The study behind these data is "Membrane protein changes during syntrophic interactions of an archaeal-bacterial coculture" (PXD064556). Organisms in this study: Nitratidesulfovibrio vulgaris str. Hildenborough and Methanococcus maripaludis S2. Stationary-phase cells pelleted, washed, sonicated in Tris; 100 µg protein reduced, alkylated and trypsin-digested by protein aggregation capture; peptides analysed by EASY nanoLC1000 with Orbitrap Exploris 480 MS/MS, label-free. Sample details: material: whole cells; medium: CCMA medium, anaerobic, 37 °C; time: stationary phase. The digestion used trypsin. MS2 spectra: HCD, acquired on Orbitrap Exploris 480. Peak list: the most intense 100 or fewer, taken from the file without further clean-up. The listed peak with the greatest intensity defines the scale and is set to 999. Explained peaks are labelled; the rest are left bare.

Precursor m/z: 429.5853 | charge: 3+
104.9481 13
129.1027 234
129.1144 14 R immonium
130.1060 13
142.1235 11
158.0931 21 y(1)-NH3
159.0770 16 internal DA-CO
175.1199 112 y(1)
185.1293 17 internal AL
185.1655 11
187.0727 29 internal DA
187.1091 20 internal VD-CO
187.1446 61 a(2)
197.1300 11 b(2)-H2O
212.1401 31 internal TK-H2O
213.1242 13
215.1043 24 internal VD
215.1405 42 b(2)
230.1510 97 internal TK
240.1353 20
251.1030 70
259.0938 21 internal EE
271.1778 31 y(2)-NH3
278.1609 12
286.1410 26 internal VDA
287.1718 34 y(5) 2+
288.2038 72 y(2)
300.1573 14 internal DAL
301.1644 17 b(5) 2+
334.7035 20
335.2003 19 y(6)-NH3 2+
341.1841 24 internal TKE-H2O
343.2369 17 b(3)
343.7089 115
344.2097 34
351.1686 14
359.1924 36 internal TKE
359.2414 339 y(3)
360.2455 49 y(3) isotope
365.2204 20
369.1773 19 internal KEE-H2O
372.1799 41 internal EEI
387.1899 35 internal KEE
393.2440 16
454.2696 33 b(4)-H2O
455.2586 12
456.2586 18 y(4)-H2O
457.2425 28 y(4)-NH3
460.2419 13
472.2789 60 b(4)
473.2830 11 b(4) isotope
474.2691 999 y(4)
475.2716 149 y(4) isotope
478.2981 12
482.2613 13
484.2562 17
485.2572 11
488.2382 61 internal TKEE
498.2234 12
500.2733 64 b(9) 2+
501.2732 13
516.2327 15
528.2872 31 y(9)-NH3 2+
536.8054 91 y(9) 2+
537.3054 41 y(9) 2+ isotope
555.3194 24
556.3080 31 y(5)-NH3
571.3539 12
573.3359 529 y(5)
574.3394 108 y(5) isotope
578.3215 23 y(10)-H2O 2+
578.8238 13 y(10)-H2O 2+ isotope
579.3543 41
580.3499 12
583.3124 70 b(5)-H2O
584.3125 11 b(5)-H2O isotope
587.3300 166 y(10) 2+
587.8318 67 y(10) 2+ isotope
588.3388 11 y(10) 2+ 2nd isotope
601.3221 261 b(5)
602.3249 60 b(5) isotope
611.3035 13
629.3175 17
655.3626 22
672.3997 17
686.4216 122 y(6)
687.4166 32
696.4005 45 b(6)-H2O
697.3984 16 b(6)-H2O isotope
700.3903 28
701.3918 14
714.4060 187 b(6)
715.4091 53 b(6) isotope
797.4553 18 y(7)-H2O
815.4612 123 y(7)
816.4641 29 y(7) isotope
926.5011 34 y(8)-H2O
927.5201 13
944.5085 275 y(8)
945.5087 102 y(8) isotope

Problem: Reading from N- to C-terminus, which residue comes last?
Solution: R, that is, arginine.

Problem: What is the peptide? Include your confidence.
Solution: ITKEEIVDALR - 0.99